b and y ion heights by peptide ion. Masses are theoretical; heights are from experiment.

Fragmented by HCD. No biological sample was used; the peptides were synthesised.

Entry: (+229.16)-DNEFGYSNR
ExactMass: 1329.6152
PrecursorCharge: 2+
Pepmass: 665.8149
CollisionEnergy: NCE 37
ms2:
  175.119: 50  # y1
  289.162: 7  # y2
  345.197: 34  # b1
  376.194: 7  # y3
  459.240: 17  # b2
  539.257: 6  # y4
  588.283: 68  # b3
  596.279: 17  # y5
  735.351: 34  # b4
  743.347: 40  # y6
  792.373: 100  # b5
  872.390: 11  # y7
  955.436: 36  # b6
  986.433: 87  # y8
  1042.468: 11  # b7

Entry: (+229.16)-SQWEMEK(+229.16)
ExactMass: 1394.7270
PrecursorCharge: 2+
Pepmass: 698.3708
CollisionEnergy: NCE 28
ms2:
  317.202: 51  # b1
  376.276: 100  # y1
  445.261: 61  # b2
  505.318: 30  # y2
  631.340: 35  # b3
  636.359: 58  # y3
  760.383: 57  # b4
  765.401: 49  # y4
  891.423: 19  # b5
  951.481: 38  # y5
  1020.466: 30  # b6
  1079.539: 19  # y6

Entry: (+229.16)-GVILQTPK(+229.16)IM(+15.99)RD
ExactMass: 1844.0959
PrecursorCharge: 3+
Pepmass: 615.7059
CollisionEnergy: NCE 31
ms2:
  499.344: 100  # b3
  612.428: 100  # b4
  648.426: 50  # b8(2+)

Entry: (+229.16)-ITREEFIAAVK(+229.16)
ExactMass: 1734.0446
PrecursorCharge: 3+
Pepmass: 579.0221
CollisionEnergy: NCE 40
ms2:
  300.705: 15  # b3(2+)
  343.254: 20  # b1
  365.226: 10  # b4(2+)
  376.276: 99  # y1
  429.748: 78  # b5(2+)
  444.302: 7  # b2
  475.344: 55  # y2
  503.282: 44  # b6(2+)
  559.824: 36  # b7(2+)
  595.343: 56  # b8(2+)
  617.418: 100  # y4
  630.861: 52  # b9(2+)
  680.395: 10  # b10(2+)
  696.906: 8  # y10(2+)
  730.502: 23  # y5
  858.488: 17  # b5
  877.571: 20  # y6
  1005.557: 18  # b6
  1118.641: 10  # b7
  1135.656: 5  # y8
  1189.678: 20  # b8
  1260.715: 22  # b9
  1359.783: 8  # b10

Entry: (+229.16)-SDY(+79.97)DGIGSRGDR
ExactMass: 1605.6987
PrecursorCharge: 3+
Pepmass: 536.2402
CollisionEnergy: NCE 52
ms2:
  175.119: 100  # y1
  252.138: 2  # y4(2+)
  290.146: 5  # y2
  295.654: 3  # y5(2+)
  317.202: 16  # b1
  324.165: 9  # y6(2+)
  347.167: 28  # y3
  409.217: 33  # y8(2+)
  432.229: 93  # b2
  466.731: 2  # y9(2+)
  675.259: 16  # b3
  790.286: 23  # b4
  847.307: 12  # b5

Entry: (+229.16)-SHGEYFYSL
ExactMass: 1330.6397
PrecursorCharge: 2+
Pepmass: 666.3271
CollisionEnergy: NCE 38
ms2:
  110.071: 1  # imm H
  132.102: 10  # y1
  219.134: 26  # y2
  317.202: 8  # b1
  320.666: 99  # b4(2+)
  382.197: 2  # y3
  402.198: 100  # b5(2+)
  454.261: 16  # b2
  475.732: 9  # b6(2+)
  511.283: 11  # b3
  640.325: 69  # b4
  803.389: 47  # b5
  950.457: 19  # b6

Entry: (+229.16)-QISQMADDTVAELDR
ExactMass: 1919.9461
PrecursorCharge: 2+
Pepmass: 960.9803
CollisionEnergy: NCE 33
ms2:
  175.119: 74  # y1
  358.229: 100  # b1
  403.230: 17  # y3
  471.313: 40  # b2
  558.345: 23  # b3
  603.310: 5  # y5
  686.403: 30  # b4
  803.426: 61  # y7
  817.444: 20  # b5
  888.481: 16  # b6
  918.453: 37  # y8
  1003.508: 26  # b7
  1104.517: 18  # y10
  1118.535: 25  # b8
  1219.583: 5  # b9
  1235.557: 19  # y11
  1450.648: 28  # y13
  1563.732: 15  # y14
  1746.842: 8  # b14

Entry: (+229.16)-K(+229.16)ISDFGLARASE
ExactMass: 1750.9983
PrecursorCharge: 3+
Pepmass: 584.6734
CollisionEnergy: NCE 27
ms2:
  148.060: 5  # y1
  235.092: 6  # y2
  294.218: 9  # b1(2+)
  306.130: 1  # y3
  350.760: 12  # b2(2+)
  394.276: 9  # b3(2+)
  451.789: 100  # b4(2+)
  525.323: 10  # b5(2+)
  533.268: 3  # y5
  553.834: 10  # b6(2+)
  610.376: 12  # b7(2+)
  645.895: 8  # b8(2+)
  703.373: 4  # y7
  850.442: 26  # y8
  965.469: 2  # y9
  1052.501: 4  # y10
  1165.585: 2  # y11

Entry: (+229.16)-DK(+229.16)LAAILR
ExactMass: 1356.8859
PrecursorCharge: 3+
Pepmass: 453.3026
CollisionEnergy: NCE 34
ms2:
  175.119: 59  # y1
  272.184: 1  # y5(2+)
  288.203: 2  # y2
  345.197: 12  # b1
  351.731: 11  # b2(2+)
  401.287: 2  # y3
  408.273: 7  # b3(2+)
  443.792: 30  # b4(2+)
  472.324: 6  # y4
  479.310: 100  # b5(2+)
  507.355: 30  # y7(2+)
  535.852: 83  # b6(2+)
  543.361: 7  # y5
  592.394: 31  # b7(2+)
  656.445: 5  # y6
  957.613: 3  # b5

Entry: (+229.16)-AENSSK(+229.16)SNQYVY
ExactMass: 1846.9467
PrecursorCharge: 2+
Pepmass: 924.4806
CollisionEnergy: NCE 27
ms2:
  301.207: 4  # b1
  430.250: 6  # b2
  538.311: 5  # b6(2+)
  544.293: 3  # b3
  581.827: 2  # b7(2+)
  631.325: 2  # b4
  638.849: 8  # b8(2+)
  702.878: 32  # b9(2+)
  718.357: 2  # b5
  784.409: 78  # b10(2+)
  833.944: 100  # b11(2+)
  1075.615: 2  # b6
  1130.604: 2  # y7
  1162.647: 1  # b7
  1217.636: 3  # y8
  1276.690: 2  # b8
  1304.668: 2  # y9
  1404.748: 2  # b9
  1418.711: 4  # y10
  1547.754: 3  # y11

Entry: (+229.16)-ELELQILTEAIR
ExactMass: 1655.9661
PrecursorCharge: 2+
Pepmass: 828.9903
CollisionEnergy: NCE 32
ms2:
  175.119: 88  # y1
  288.203: 9  # y2
  359.240: 23  # y3
  472.297: 50  # b2
  488.283: 11  # y4
  589.330: 20  # y5
  601.339: 100  # b3
  702.414: 33  # y6
  714.424: 52  # b4
  815.499: 37  # y7
  842.482: 99  # b5
  943.557: 42  # y8
  955.566: 73  # b6
  1056.641: 56  # y9
  1068.650: 39  # b7
  1169.698: 16  # b8
  1185.684: 42  # y10
  1298.740: 82  # b9
  1369.778: 22  # b10
  1482.862: 19  # b11

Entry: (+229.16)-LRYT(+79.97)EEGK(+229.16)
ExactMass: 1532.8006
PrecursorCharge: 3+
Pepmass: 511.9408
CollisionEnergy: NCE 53
ms2:
  217.152: 3  # y2(2+)
  250.181: 100  # b2(2+)
  331.713: 3  # b3(2+)
  343.254: 84  # b1
  376.276: 44  # y1
  433.297: 83  # y2
  499.355: 15  # b2
  562.340: 27  # y3
  662.419: 3  # b3
  691.382: 15  # y4

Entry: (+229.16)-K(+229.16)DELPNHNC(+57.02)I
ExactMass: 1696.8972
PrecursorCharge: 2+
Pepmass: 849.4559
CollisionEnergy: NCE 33
ms2:
  292.133: 3  # y2
  406.175: 7  # y3
  521.321: 6  # b5(2+)
  543.234: 24  # y4
  578.342: 36  # b6(2+)
  587.428: 10  # b1
  646.872: 85  # b7(2+)
  657.277: 6  # y5
  702.455: 50  # b2
  703.893: 100  # b8(2+)
  754.330: 43  # y6
  783.909: 35  # b9(2+)
  831.498: 40  # b3
  867.414: 8  # y7
  944.582: 70  # b4
  996.457: 6  # y8
  1041.635: 4  # b5
  1111.484: 5  # y9
  1155.677: 37  # b6
  1292.736: 5  # b7

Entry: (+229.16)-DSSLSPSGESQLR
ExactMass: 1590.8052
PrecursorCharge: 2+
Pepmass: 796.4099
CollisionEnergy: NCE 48
ms2:
  175.119: 100  # y1
  288.203: 19  # y2
  345.197: 80  # b1
  416.262: 8  # y3
  432.229: 41  # b2
  503.294: 33  # y4
  519.261: 94  # b3
  632.336: 57  # y5
  689.358: 11  # y6
  719.377: 61  # b5
  776.390: 4  # y7
  873.442: 14  # y8
  903.462: 4  # b7
  960.484: 17  # b8
  1073.559: 3  # y10
  1089.526: 3  # b9
  1247.623: 12  # y12